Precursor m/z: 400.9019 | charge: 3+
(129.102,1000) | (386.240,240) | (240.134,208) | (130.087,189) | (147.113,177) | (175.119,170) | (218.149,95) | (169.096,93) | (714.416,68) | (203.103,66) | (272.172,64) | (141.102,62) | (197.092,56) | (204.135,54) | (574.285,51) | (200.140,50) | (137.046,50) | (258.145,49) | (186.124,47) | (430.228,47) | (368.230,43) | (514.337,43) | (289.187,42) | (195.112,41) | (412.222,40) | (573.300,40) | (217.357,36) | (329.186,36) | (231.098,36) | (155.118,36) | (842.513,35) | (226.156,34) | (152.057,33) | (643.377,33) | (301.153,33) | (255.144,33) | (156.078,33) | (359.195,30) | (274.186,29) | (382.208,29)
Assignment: KTEKAEKPAAK (confident)
PTMs: none; Backbone bonds with an ion: 8 of 10; Precursor neutral mass: 1199.684 Da
Peak annotations: 129.102: y1-H2O, 130.087: y1-NH3, 147.113: y1, 200.140: y2-H2O, 218.149: y2, 240.134: int(PAA), 289.187: y3, 359.195: b3, 368.230: y4-H2O, 386.240: y4, 430.228: int(TEKA), 514.337: y5, 643.377: y6, 714.416: y7, 842.513: y8

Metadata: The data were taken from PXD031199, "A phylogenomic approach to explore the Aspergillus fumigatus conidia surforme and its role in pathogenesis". Enzyme used for proteolysis: trypsin. Spectra from Q Exactive HF.